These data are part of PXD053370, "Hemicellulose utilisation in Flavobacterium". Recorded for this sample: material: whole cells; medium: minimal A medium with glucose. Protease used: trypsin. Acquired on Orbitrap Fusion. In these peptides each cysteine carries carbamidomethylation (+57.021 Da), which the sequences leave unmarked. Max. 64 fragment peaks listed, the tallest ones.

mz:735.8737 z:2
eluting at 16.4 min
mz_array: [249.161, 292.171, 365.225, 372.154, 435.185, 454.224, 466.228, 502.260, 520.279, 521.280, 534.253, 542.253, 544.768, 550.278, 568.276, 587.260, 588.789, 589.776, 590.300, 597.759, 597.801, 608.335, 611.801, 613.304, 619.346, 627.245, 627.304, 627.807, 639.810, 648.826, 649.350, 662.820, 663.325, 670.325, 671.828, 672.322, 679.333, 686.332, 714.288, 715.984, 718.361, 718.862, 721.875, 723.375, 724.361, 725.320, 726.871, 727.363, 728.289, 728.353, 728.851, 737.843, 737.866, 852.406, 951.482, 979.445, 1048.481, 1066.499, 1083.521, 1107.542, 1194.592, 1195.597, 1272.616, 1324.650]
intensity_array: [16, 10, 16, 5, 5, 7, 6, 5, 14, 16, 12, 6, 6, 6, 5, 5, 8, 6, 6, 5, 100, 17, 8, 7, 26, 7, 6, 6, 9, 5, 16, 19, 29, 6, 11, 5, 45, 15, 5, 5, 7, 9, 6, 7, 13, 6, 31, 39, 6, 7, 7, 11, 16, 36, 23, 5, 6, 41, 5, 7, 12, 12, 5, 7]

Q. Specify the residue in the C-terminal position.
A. Lysine, K.

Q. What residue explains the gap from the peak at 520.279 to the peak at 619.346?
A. A gap of 99.067 fits valine (V), residue mass 99.068.

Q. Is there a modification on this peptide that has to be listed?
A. Nope.

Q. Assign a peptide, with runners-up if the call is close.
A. LYKDVEDKDFAK, high

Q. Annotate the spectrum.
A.
597.801,y10²⁺
679.333,y11²⁺
1066.499,y9
727.363,parent-NH3²⁺
852.406,y7
726.871,parent-H2O²⁺
663.325,b11²⁺ M+1
619.346,b5
951.482,y8
662.820,b11²⁺
608.335,y5
365.225,y3
249.161,a2
520.279,b4
1195.597,y10 M+1
1194.592,y10
588.789,y10-H2O²⁺
1324.650,b11
723.375,y6
1048.481,y9-H2O
670.325,y11-H2O²⁺
627.807,b10²⁺ M+1
544.768,b9-H2O²⁺
627.304,b10²⁺
502.260,b4-H2O

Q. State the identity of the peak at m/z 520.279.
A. The annotation at m/z 520.279 is b4, which stands for the first 4 residues (LYKD), charge 1+.

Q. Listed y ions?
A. y3, y5, y6, y7, y8, y9, y10 and y11.